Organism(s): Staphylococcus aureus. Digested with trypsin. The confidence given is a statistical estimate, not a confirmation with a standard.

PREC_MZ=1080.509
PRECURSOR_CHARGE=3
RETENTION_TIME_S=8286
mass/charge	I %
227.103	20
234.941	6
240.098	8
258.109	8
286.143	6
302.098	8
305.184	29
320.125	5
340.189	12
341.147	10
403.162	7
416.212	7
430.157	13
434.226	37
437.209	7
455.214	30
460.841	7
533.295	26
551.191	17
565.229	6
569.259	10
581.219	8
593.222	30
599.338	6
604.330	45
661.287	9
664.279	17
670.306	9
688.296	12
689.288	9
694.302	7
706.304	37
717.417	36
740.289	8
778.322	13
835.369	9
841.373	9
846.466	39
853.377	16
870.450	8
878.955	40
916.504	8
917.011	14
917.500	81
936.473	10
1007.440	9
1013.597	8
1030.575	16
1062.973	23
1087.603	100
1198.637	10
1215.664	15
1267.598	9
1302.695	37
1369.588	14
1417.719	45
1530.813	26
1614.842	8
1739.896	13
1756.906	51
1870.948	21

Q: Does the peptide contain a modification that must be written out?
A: Yes, this peptide has carbamidomethylation on C10.

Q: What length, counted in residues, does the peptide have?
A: The peptide has 30 residues.

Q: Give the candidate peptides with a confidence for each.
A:
#1 GDEQYIFGDC(cam)AINPELDSQGLAEIAVESAK (99%)

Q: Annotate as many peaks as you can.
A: 227.10 = int PE, 240.10 = int EQ-H2O, 258.11 = int EQ, 302.10 = b3, 305.18 = y3, 320.13 = int FGD, 340.19 = int PEL, 341.15 = int NPE, 416.21 = y4-H2O, 430.16 = b4, 434.23 = y4, 455.21 = int PELD, 533.30 = y5, 565.23 = a5, 593.22 = b5, 604.33 = y6, 670.31 = int PELDSQ, 688.30 = b6-H2O, 689.29 = b6-NH3, 706.30 = b6, 717.42 = y7, 835.37 = b7-H2O, 846.47 = y8, 853.38 = b7, 870.45 = y17-NH3(2+), 878.96 = y17(2+), 917.50 = y9, 1030.58 = y10, 1087.60 = y11, 1198.64 = y12-NH3, 1215.66 = y12, 1267.60 = y24(2+), 1302.70 = y13, 1369.59 = b12, 1417.72 = y14, 1530.81 = y15, 1739.90 = y17-NH3, 1756.91 = y17, 1870.95 = y18